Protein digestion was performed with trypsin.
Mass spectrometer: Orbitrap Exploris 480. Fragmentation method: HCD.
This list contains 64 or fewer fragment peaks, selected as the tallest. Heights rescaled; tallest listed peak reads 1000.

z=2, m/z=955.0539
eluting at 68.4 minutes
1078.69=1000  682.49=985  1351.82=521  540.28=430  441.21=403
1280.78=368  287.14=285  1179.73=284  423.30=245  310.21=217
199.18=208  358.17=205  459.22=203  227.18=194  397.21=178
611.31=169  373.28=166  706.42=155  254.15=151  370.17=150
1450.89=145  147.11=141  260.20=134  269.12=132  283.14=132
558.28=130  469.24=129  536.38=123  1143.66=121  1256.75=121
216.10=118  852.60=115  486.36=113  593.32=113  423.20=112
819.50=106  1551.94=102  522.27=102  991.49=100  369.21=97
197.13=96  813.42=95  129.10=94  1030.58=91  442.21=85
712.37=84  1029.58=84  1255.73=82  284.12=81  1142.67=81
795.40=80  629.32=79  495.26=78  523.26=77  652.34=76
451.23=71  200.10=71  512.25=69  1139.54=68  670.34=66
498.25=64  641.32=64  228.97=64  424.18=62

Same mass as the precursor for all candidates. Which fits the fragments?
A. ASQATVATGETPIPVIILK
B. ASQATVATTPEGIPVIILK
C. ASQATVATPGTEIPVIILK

Option B: ASQATVATTPEGIPVIILK. Matched b and y ion counts: 15 for A, 17 for B and 15 for C.

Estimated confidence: 0.99
Peak assignments: 129.10 -> y1-H2O; 147.11 -> y1; 197.13 -> int(PV); 199.18 -> int(II-CO); 200.10 -> int(QA); 216.10 -> int(SQ); 227.18 -> int(II); 260.20 -> y2; 269.12 -> b3-H2O; 284.12 -> int(PEG); 287.14 -> b3; 310.21 -> int(IPV); 358.17 -> b4; 373.28 -> y3; 397.21 -> int(PEGI); 423.30 -> int(IPVI); 441.21 -> b5-H2O; 459.22 -> b5; 486.36 -> y4; 536.38 -> int(PVIIL); 540.28 -> b6-H2O; 558.28 -> b6; 611.31 -> b7-H2O; 629.32 -> b7; 682.49 -> y6; 712.37 -> b8-H2O; 813.42 -> b9-H2O; 852.60 -> y8; 1078.69 -> y10; 1179.73 -> y11; 1280.78 -> y12; 1351.82 -> y13; 1450.89 -> y14; 1551.94 -> y15